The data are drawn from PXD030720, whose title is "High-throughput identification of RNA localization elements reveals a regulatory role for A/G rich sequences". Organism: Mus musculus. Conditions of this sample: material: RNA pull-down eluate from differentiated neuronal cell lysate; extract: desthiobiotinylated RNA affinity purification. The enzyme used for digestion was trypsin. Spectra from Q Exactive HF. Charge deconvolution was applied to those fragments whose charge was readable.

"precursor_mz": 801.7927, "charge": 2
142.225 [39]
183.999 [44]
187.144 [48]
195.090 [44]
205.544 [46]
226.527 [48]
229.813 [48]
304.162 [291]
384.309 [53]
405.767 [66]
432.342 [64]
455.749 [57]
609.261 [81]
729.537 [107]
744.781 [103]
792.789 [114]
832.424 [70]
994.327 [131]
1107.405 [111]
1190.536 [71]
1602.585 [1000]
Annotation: 304.162 = y2 +ER | 994.327 = y8 | 1107.405 = y9 +L | 609.261 = b6 | 792.789 = prec-H2O++ | 1602.585 = prec
Top hit: DGEGHLDDDDDDER (weak, 60%)
Neutral mass: 1601.571 Da